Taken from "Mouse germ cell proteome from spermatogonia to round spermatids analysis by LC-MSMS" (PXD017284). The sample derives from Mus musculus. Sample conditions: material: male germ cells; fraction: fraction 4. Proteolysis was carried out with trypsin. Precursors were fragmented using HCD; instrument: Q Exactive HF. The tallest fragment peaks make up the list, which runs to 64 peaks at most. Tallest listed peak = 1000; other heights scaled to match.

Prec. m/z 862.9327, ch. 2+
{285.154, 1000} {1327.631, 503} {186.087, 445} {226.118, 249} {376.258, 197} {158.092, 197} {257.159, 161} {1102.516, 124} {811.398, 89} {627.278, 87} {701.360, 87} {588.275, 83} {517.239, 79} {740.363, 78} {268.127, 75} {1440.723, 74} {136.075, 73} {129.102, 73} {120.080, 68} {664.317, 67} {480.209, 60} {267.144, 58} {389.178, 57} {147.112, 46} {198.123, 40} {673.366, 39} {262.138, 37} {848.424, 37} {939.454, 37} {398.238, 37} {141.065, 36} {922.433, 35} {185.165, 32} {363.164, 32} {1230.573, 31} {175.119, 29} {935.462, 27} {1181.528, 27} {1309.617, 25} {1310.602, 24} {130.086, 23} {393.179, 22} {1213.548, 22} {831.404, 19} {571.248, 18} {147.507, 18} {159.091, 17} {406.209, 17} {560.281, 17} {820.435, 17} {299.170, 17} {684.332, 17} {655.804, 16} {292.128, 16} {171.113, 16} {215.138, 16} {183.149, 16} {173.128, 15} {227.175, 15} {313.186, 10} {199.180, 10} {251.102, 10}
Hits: {"NAVIPQYQALFSMDK": "almost certain"}
PTMs: none; Chemical formula: C78H121N19O23S; Precursor error: -5.5 ppm; Share of listed intensity explained: 87%; Bond coverage: 13 of 14; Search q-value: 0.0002; From protein: ATP-dependent clpX-like chaperone, mitochondrial (Clpx, Q9JHS4); Position in protein: 524-538
Assignments: 147.112 -> y1, 262.138 -> y2, 393.179 -> y3, 480.209 -> y4, 627.278 -> y5, 740.363 -> y6, 811.398 -> y7, 939.454 -> y8, 1102.516 -> y9, 1230.573 -> y10, 1327.631 -> y11, 664.317 -> y11++, 1440.723 -> y12, 186.087 -> b2, 285.154 -> b3, 398.238 -> b4, 129.102 -> y1-H2O, 130.086 -> y1-NH3, 922.433 -> y8-NH3, 1213.548 -> y10-NH3, 1309.617 -> y11-H2O, 1310.602 -> y11-NH3, 655.804 -> y11-NH3++, 267.144 -> b3-H2O, 268.127 -> b3-NH3, 158.092 -> a2, 257.159 -> a3, 171.113 -> int AV, 198.123 -> int PQ-CO, 226.118 -> int PQ, 292.128 -> int QY, 313.186 -> int QAL, 363.164 -> int YQA, 389.178 -> int PQY, 517.239 -> int PQYQ, 588.275 -> int PQYQA, 701.360 -> int PQYQAL, 120.080 -> imm F, 136.075 -> imm Y